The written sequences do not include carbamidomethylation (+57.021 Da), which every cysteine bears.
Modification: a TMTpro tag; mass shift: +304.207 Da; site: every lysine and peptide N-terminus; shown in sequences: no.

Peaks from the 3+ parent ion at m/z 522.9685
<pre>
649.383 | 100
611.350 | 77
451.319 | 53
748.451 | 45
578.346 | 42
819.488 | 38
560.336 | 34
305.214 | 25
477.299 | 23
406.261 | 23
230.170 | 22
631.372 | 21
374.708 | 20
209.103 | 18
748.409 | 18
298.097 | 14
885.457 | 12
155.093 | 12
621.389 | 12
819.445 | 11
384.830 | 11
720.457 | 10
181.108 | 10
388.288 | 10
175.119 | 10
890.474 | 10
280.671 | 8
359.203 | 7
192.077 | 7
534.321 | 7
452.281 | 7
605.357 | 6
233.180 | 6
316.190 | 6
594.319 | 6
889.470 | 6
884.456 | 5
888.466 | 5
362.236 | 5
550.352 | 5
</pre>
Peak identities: 451.319 y1 +K; 611.350 y2 +C; 748.409 y3 +H; 374.708 y3(2+); 819.445 y4 +A; 406.261 b1 +T; 477.299 b2 +A; 578.346 b3 +T; 649.383 b4 +A; 748.451 b5 +V; 819.488 b6 +A; 594.319 y2-NH3; 560.336 b3-H2O; 631.372 b4-H2O; 550.352 a3; 621.389 a4; 720.457 a5; 181.108 int. AH-CO; 209.103 int. AH; 298.097 int. HC; 305.214 whole tag
Proposed sequence: TATAVAHCK (0.99)
Modifications: only the fixed ones | Molecular formula: C55[13C]14H117N15[15N]4O19S | Monoisotopic mass: 1565.8845 Da | Mass error: -0.5 ppm | Bonds covered: 8 of 8 | Precursor neutral mass: 1565.884 Da

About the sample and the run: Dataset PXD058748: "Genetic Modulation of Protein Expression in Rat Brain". Taxonomy: Rattus norvegicus. Experimental condition: material: whole brain. Protease for the digest: trypsin. Fragment spectra were generated by HCD and measured on Orbitrap Fusion.